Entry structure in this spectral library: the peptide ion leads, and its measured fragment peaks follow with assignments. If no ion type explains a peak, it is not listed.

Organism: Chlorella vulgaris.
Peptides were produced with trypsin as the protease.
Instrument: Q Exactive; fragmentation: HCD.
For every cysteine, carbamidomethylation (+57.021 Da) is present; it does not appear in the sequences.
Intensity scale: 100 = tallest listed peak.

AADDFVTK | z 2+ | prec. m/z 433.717
115.087[100] "a2"
120.081[73] "immonium F"
129.102[95] "y1-H2O"
130.086[47] "y1-NH3"
143.081[44] "b2"
147.113[74] "y1"
230.150[11] "y2-H2O"
248.161[44] "y2"
296.162[7] "y5-H2O²⁺"
302.098[8] "ADD internal"
347.229[19] "y3"
378.131[26] "DDF internal"
477.195[6] "DDFV internal"
494.299[13] "y4"
609.322[15] "y5"
724.350[38] "y6"
795.390[19] "y7"
Probability: 99%

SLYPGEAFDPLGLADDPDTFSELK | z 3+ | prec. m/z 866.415
102.056[3] "immonium E"
120.081[28] "immonium F"
127.086[2] "PG-CO internal"
129.103[11] "y1-H2O"
130.087[8] "y1-NH3"
136.076[100] "immonium Y"
143.118[14] "LG-CO internal"
147.113[13] "y1"
155.082[8] "PG internal"
159.077[3] "GE-CO internal"
171.113[12] "LG internal"
173.129[36] "a2"
183.150[14] "PL-CO internal"
185.093[9] "DP-CO internal"
185.129[4] "LA internal"
187.072[9] "GE internal"
201.124[38] "b2"
211.145[8] "PL internal"
213.087[12] "DP internal"
217.082[5] "DT internal"
242.150[4] "GLA internal"
260.198[14] "y2"
268.165[12] "PLG internal"
284.125[22] "PGE internal"
296.125[3] "PDT-H2O internal"
302.099[7] "ADD internal"
314.135[8] "PDT internal"
355.163[21] "PGEA internal"
364.188[12] "b3"
371.230[3] "y3-H2O"
383.195[3] "DPLG internal"
459.735[2] "y8-H2O²⁺"
468.742[8] "y8²⁺"
476.275[16] "y4"
502.230[9] "PGEAF internal"
567.314[4] "PLGLAD internal"
617.257[66] "PGEAFD internal"
623.344[6] "y5"
677.283[3] "PDTFSE internal"
724.387[17] "y6"
936.468[66] "y8"
980.435[3] "b9"
1051.505[19] "y9"
1166.521[34] "y10"
1237.564[27] "y11"
1247.582[9] "b12"
1350.633[3] "y12"
1407.645[12] "y13"
Probability: 99%